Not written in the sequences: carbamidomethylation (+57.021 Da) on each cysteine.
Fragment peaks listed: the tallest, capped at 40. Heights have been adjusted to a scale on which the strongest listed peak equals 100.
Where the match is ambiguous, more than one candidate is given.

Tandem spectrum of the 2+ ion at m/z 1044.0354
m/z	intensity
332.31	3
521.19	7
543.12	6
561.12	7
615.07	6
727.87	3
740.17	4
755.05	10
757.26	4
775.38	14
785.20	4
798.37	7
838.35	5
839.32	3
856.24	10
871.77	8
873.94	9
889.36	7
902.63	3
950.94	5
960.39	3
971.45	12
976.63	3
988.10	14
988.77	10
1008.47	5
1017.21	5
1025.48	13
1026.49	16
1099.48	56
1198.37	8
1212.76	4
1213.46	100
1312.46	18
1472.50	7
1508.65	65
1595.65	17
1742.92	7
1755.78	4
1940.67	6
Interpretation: SVSAFSPVVNPINCPWGQK [firm]
Chemical formula: C94H143N25O27S | Monoisotopic mass: 2086.0306 Da | Error: +12.3 ppm | Explained intensity: 79% | Backbone bonds with an ion: 10 of 18 | Neutral mass: 2086.056 Da
Peak identities: 332.31 [y3], 615.07 [y5], 889.36 [y7], 1099.48 [y9], 1213.46 [y10], 1508.65 [y13], 755.05 [y13^2], 1595.65 [y14], 798.37 [y14^2], 1742.92 [y15], 871.77 [y15^2], 950.94 [y17^2], 988.10 [b10], 1198.37 [b12], 1472.50 [b14], 1755.78 [b16], 1940.67 [b18], 561.12 [b6-18], 856.24 [b9-18], 971.45 [b10-17], 960.39 [a10], 775.38 [y6 or b8], 1312.46 [y11 or b13]

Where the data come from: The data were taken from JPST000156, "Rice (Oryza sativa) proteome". The specimen is from Oryza sativa. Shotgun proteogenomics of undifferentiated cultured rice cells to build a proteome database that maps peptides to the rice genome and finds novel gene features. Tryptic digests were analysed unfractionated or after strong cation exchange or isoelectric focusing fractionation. Recorded for this sample: material: undifferentiated cultured cells; extract: tryptic digest; fraction: IEF fraction 5. Protease: trypsin. MS/MS acquired on LTQ Orbitrap. MS2 resolution: low (0.5 m/z tolerance).